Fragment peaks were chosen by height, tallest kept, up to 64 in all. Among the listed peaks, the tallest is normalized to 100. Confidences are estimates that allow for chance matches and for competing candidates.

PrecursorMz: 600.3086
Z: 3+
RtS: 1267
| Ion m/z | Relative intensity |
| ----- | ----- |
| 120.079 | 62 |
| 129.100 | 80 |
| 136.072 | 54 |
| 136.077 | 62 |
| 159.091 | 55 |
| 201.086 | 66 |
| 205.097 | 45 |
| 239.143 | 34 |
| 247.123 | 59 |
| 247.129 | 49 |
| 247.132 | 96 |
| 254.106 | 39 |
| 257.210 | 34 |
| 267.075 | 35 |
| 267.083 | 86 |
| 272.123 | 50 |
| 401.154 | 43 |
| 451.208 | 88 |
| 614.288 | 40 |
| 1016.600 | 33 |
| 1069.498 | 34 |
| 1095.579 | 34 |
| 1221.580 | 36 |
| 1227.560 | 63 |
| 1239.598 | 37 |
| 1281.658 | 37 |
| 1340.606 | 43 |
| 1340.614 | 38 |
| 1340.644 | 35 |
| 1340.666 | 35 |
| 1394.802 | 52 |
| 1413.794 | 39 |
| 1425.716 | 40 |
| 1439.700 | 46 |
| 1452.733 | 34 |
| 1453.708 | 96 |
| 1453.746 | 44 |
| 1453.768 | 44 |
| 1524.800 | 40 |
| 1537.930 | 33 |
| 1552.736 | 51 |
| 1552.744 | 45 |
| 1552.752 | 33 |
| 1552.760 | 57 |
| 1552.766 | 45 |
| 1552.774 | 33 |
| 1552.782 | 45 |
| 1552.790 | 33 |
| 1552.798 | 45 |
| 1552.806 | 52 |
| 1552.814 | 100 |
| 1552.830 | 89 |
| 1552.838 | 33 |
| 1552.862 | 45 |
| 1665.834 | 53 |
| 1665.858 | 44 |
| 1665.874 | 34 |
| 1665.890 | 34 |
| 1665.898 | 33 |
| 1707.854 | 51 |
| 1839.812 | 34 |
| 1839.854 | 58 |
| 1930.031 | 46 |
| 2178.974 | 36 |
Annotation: 247.129 -> y2 +LD, 201.086 -> b2 +(+42.01)-AS, 272.123 -> b3 +A, 1227.560 -> b12, 1340.614 -> b13 +I, 1453.708 -> b14 +L, 1552.782 -> b15 +V, 1665.858 -> b16 +L, 1425.716 -> a14, 1524.800 -> a15
Proposed peptide: (+42.01)-ASASGAM(+15.99)AKHEQILVLD (prob. 0.90)
PTMs: acetylation on the N-terminus and oxidation on M7; Theoretical neutral mass: 1797.8931 Da; Precursor mass error: +6.0 ppm; Explained intensity: 17%; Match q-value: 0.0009; Precursor neutral mass: 1797.904 Da

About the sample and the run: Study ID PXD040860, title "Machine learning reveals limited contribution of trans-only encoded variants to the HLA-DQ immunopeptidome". Origin (species): Homo sapiens. HLA-DQ affinity purification with SPVL3 antibody from cell pellets, acid elution, offline C18 RP-HPLC fractionation at pH 2 (2-min fractions), with iRT peptides added; nanoLC C18 gradient, TripleTOF 5600, positive mode IDA with CID. Recorded for this sample: run type: fraction series; strain: IHW09063; material: HLA-homozygous B lymphoblastoid cells; medium: RPMI with 15% fetal bovine serum and sodium pyruvate; extract: HLA-DQ-bound peptides (SPVL3 antibody affinity eluate); fraction: RP-HPLC fraction 23. The spectra come from peptides that were not subjected to protease digestion. Spectrometer: TripleTOF 5600.